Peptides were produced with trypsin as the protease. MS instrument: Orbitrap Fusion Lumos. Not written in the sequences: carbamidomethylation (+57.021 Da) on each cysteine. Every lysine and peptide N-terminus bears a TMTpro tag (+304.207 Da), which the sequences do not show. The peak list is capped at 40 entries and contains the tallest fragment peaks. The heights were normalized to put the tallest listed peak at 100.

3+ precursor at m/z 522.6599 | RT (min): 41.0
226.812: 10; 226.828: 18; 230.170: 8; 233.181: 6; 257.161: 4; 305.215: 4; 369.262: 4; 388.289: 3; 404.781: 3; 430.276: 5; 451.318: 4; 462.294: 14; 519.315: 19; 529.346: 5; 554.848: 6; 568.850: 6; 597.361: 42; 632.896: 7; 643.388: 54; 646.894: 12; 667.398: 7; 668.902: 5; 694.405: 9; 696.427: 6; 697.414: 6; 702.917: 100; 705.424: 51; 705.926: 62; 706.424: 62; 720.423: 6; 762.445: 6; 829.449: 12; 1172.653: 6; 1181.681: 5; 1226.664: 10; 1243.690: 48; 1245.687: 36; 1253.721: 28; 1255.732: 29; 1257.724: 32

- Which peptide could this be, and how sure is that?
  #1 KADNVGVVR (0.99)

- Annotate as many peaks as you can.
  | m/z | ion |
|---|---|
| 257.161 | y(2)-NH3 |
| 305.215 | cleaved tag |
| 369.262 | b(1)++ |
| 404.781 | b(2)++ |
| 430.276 | y(4) |
| 462.294 | b(3)++ |
| 519.315 | b(4)++ |
| 529.346 | y(5) |
| 568.850 | b(5)++ |
| 597.361 | b(6)++ |
| 643.388 | y(6) |
| 646.894 | b(7)++ |
| 696.427 | b(8)++ |
| 829.449 | y(8) |

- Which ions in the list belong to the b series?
  b1, b2, b3, b4, b5, b6, b7 and b8.

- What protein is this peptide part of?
  Flagellar assembly protein T C-terminal domain-containing protein (Bd2076, Q6MLD6), residues 134 to 142.